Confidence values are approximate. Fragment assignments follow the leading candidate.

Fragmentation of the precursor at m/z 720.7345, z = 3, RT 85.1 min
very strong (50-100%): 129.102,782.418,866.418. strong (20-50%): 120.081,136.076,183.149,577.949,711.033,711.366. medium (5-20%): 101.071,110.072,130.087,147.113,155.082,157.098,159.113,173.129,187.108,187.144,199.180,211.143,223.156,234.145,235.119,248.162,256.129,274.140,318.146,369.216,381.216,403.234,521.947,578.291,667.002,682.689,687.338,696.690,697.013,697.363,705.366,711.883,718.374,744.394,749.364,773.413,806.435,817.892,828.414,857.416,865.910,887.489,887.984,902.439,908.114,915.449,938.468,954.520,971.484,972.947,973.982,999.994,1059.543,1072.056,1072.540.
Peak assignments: y1 +K at 147.113, y13 2+ at 782.418, y15 2+ +PI at 887.489, b2 +SV at 187.108, b3 +S at 274.140, y1-H2O at 129.102, y1-NH3 at 130.087, y6-H2O at 828.414, y13-H2O 2+ at 773.413, b3-H2O at 256.129, b4-H2O at 369.216, a2 at 159.113, Imm-Q at 101.071, Imm-H at 110.072, Imm-Y at 136.076, y15 2+ iso1 at 887.984
Assignment: SVSIPIPPEPLALDRHQYK
Match probability: 90%
PTMs: none | Mass error: +3.6 ppm | Matched intensity: 34% | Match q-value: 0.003 | Measured neutral mass: 2159.182 Da | Order not fixed by the main ion series: S1-V2, P5-I6, P7-Y18

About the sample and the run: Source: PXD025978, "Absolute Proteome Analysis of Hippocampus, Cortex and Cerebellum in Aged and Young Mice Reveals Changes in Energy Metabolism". Species of origin: Mus musculus. Experimental condition: strain: C57BL/10J; extract: SDS lysate, MED FASP LysC and trypsin digest. Digested with trypsin. Setup: Q Exactive HF, HCD.